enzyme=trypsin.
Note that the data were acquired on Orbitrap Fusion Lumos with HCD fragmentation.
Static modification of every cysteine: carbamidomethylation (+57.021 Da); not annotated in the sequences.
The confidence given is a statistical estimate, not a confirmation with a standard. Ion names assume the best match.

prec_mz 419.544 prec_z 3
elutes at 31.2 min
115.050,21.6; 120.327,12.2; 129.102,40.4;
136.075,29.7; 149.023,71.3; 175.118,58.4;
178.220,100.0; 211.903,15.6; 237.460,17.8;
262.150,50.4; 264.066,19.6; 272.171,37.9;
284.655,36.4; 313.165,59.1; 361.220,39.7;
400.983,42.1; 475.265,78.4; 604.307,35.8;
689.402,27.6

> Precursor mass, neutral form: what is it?
Neutral mass = 3 × (m/z − 1.00728) = 1255.610 Da.

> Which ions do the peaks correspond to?
175.118 y1
262.150 y2
361.220 y3
475.265 y4
604.307 y5

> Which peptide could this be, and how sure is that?
HK[GG]CIENVSR
Match confidence: 0.99